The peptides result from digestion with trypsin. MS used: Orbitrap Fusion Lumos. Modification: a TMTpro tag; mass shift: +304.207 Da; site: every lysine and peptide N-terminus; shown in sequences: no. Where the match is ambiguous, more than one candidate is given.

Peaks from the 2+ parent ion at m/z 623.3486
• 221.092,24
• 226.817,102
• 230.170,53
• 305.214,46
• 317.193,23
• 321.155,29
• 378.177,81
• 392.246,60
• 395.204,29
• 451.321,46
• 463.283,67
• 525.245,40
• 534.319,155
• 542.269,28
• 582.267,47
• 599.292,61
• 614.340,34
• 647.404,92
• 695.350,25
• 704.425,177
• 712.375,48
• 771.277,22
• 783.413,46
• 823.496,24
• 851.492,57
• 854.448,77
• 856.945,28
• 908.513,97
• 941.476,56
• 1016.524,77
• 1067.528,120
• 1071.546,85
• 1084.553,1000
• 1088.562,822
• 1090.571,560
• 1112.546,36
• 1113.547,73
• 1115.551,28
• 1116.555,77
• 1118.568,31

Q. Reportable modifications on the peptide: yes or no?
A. No, nothing to report.

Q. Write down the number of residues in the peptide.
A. Length: 9 residues.

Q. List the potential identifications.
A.
1. SAALGFGYR (very high, 99%)

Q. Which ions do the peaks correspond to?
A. y3 at 395.204 | y4 at 542.269 | y5 at 599.292 | y6 at 712.375 | y7 at 783.413 | y8 at 854.448 | b1 at 392.246 | b2 at 463.283 | b3 at 534.319 | b4 at 647.404 | b5 at 704.425 | b6 at 851.492 | b7 at 908.513 | y2-NH3 at 321.155 | y3-NH3 at 378.177 | y4-NH3 at 525.245 | y5-NH3 at 582.267 | y6-NH3 at 695.350 | a6 at 823.496 | precursor-H2O++ at 614.340 | whole tag at 305.214

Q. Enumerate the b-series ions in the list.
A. b1, b2, b3, b4, b5, b6 and b7.

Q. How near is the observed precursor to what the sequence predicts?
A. The m/z calculates to 623.3492, so the error is -0.9 ppm.

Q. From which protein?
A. Elongation factor 4 (lepA, P60930), residues 333 to 341.

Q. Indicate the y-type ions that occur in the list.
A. y3, y4, y5, y6, y7 and y8.